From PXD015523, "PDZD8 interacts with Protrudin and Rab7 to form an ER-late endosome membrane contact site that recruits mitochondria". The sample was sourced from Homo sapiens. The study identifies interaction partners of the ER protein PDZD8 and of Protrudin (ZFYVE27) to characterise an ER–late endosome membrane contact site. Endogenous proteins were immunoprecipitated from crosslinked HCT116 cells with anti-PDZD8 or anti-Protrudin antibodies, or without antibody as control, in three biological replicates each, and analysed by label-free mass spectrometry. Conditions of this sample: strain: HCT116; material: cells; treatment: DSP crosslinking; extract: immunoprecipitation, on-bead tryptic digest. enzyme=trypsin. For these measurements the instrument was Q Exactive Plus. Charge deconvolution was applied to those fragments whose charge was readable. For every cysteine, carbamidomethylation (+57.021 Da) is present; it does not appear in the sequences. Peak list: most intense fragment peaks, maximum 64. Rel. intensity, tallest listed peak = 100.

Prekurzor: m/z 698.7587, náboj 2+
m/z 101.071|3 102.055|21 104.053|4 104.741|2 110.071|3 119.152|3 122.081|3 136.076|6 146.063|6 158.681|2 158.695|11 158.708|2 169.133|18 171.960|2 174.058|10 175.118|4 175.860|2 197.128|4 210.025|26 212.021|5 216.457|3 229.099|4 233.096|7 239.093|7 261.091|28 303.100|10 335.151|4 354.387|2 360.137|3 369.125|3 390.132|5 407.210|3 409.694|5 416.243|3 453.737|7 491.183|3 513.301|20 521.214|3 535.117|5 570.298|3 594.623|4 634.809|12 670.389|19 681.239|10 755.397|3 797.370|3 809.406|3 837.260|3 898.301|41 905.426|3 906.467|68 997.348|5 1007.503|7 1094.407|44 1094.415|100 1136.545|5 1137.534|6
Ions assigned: 175.118: y1+, 335.151: y2+, 521.214: y4+, 681.239: y5+, 898.301: y7+, 997.348: y8+, 1094.415: y9+, 174.058: b1+, 303.100: b2+, 146.063: a1+, 102.055: E immonium, 104.053: M immonium
ID: [+42.0106]-MEPVGCCGECR (0.99)
Elemental formula: C52H85N17O20S4
Monoisotopic mass: 1395.5040 Da
Share of listed intensity explained: 36%
Protein match: F-box only protein 22 (FBXO22, Q8NEZ5)
Residues: 1-11
Observed mass: 1395.503 Da
Order taken from the database: G5-C6, G8-E9